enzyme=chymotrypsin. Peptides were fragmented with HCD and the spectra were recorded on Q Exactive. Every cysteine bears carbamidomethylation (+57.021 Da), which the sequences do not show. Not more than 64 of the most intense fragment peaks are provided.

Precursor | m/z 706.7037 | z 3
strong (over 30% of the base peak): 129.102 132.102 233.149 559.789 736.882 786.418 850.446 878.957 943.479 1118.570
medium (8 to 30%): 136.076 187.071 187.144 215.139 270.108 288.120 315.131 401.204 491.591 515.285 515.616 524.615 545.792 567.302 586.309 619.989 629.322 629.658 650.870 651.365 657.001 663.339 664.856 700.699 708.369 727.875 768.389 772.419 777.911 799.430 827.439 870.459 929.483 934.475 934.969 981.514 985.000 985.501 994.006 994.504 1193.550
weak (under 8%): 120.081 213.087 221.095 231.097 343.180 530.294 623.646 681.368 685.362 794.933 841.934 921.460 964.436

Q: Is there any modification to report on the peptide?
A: No, nothing to report.

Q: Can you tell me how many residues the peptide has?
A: Length: 21 residues.

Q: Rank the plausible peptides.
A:
  KAEGPGRGVEHPLSGVQGETL (confidence 99%)

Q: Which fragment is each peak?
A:
y1: 132.10
y2: 233.15
b10: 981.51
b11: 1118.57
b11 2+: 559.79
b13 2+: 664.86
b14 2+: 708.37
b15 2+: 736.88
b16 2+: 786.42
b17 2+: 850.45
b18 2+: 878.96
b19 2+: 943.48
b20 2+: 994.01
y2-H2O: 215.14
y4-H2O: 401.20
b15-H2O 2+: 727.88
b16-NH3 2+: 777.91
b17-NH3 2+: 841.93
b19-H2O 2+: 934.48
b19-NH3 2+: 934.97
b20-H2O 2+: 985.00
p-H2O 3+: 700.70
internal-EG: 187.07
internal-ET-H2O: 213.09
internal-ET: 231.10
internal-GET-H2O: 270.11
internal-GET: 288.12
internal-QGE: 315.13
b20-H2O 2+ isotope: 985.50
b20 2+ isotope: 994.50